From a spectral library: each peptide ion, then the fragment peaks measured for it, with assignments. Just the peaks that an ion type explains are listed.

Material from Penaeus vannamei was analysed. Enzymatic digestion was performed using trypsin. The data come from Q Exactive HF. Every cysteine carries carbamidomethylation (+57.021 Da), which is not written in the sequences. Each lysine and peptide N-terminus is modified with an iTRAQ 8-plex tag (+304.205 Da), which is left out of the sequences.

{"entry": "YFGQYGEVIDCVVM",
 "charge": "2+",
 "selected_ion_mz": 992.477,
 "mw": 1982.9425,
 "MZ": [133.043, 136.076, 249.127, 468.276, 615.343, 800.424, 963.487, 1020.516, 1149.550, 1248.622],
 "RelativeIntensity": [24, 50, 19, 64, 26, 46, 32, 21, 100, 57],
 "ion": ["immonium C(cam)", "immonium Y", "y2", "b1", "b2", "b4", "b5", "b6", "b7", "b8"]}
Confidence in the match: 99%